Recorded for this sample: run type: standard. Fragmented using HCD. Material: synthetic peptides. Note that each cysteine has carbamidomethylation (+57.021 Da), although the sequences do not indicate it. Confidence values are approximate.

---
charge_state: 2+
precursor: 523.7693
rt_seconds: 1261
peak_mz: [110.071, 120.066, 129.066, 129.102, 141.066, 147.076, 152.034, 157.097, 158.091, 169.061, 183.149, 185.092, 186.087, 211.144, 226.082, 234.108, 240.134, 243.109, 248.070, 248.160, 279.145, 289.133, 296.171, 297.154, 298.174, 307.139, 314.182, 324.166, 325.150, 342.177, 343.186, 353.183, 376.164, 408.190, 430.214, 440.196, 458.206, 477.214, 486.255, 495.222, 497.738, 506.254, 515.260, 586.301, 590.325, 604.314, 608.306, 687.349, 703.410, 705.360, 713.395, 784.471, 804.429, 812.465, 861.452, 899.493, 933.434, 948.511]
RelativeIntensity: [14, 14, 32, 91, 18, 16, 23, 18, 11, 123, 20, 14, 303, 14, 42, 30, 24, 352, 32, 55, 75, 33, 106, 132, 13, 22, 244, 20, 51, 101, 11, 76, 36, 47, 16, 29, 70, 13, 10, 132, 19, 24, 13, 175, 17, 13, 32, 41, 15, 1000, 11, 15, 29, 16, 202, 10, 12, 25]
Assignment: GQGVPISCKT
Probability correct: 99%
Could also be: nothing close
PTMs: only the fixed ones | Intensity explained: 82%
Annotated peaks:
120.07	y1
129.10	internal GV-28
157.10	internal GV
158.09	a2
169.06	b2-17
183.15	internal PI-28
186.09	b2
211.14	internal PI
226.08	b3-17
243.11	b3
248.07	internal SC
248.16	y2
289.13	internal CK
298.17	internal PIS
314.18	a4
324.17	b4-18
325.15	b4-17
342.18	b4
353.18	y6^2
376.16	internal SCK
408.19	y3
458.21	internal PISC
477.21	y4-18
486.26	y9-18^2
495.22	y4
515.26	precursor-17^2
586.30	internal PISCK
608.31	y5
687.35	y6-18
705.36	y6
804.43	y7
861.45	y8
Another precursor seems to contribute: PSSAITRVSQ, 2+, precursor 523.29. Ions: y1 147.08, b2 185.09, y2 234.11, y5 590.33, y6 703.41, b7 713.40, b8 812.47, b9 899.49, y9 948.51